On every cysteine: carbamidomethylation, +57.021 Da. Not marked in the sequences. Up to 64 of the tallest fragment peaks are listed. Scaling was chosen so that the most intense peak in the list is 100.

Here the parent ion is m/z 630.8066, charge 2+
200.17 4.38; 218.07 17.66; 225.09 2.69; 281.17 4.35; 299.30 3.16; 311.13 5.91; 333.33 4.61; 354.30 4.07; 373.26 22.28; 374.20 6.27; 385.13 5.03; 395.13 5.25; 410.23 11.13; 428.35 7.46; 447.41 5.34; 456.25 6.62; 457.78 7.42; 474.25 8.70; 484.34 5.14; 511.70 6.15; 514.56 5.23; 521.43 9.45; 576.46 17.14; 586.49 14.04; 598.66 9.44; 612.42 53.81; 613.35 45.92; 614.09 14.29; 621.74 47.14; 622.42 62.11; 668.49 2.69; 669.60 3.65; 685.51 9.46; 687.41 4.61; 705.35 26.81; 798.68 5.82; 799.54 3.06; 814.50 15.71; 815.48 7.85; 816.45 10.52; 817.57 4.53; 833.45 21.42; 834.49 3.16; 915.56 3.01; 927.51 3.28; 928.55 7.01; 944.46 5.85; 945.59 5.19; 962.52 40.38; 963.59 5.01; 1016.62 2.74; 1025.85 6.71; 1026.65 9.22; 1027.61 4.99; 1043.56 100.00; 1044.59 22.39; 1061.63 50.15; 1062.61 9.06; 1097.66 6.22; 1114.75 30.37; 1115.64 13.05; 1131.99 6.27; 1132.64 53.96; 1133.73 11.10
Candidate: KAVEQEENDAK - firm
Mods: none
Calculated monoisotopic mass: 1259.5994 Da
Precursor mass error: -0.6 ppm
Explained intensity: 62%
Cleavages seen: 10 of 10
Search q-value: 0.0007
Observed mass: 1259.599 Da
Annotated peaks: y2 218.07 | b3-H2O 281.17 | b3 299.30 | y3 333.33 | b4-H2O 410.23 | b4 428.35 | y4 447.41 | y5 576.46 | p-H2O^2 621.74 | b6-NH3 668.49 | b6 685.51 | y6-H2O 687.41 | y6 705.35 | b7 814.50 | y7-NH3 816.45 | y7-NH3+i 817.57 | y7 833.45 | y7+i 834.49 | b8 928.55 | y8-H2O 944.46 | y8 962.52 | y8+i 963.59 | b9-NH3 1026.65 | b9-NH3+i 1027.61 | b9 1043.56 | b9+i 1044.59 | y9 1061.63 | y9+i 1062.61 | b10-NH3 1097.66 | b10 1114.75 | b10+i 1115.64 | y10 1132.64 | y10+i 1133.73

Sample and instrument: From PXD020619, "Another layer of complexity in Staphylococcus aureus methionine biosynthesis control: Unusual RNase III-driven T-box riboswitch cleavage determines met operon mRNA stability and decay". The analysed material came from Staphylococcus aureus subsp. aureus str. Newman. Recorded for this sample: strain: Newman; material: cells; medium: chemically defined medium without methionine; treatment: methionine addition after methionine deprivation; dose: 10 mM methionine. Digestion: trypsin. Expect fragment mass errors of up to 0.5 m/z.